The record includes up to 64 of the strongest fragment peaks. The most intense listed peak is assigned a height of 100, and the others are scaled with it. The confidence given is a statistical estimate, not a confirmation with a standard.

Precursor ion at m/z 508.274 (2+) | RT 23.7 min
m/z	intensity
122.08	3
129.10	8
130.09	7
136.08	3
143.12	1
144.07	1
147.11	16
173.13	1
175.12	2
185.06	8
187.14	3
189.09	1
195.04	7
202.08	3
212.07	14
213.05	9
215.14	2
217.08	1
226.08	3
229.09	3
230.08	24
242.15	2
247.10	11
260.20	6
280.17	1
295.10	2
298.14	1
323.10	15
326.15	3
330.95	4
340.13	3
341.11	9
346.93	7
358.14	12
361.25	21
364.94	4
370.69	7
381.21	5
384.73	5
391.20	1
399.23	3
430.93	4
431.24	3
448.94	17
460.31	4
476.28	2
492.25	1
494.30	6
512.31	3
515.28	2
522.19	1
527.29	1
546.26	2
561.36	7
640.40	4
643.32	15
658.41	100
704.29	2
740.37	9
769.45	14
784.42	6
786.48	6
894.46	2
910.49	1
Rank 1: DNQPTVTIK [99%]
PTMs: none; Share of listed intensity explained: 62%; Protein: Endoplasmic reticulum chaperone BiP (HSPA5, P11021); Protein positions: 456-464; Taxon: Homo sapiens; Observed mass: 1014.533 Da; Residues whose order the peaks leave open: D1-N2
Fragment annotation:
147.11: y1
260.20: y2
361.25: y3
460.31: y4
561.36: y5
658.41: y6
786.48: y7
230.08: b2
358.14: b3
129.10: y1-H2O
130.09: y1-NH3
640.40: y6-H2O
769.45: y7-NH3
384.73: y7-H2O^2+
212.07: b2-H2O
213.05: b2-NH3
340.13: b3-H2O
341.11: b3-NH3
202.08: a2
187.14: int(TI-CO)
215.14: int(TI)
399.23: int(PTVT)
512.31: int(PTVTI)

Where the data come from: Biological source: Homo sapiens. Spectra were acquired by HCD fragmentation.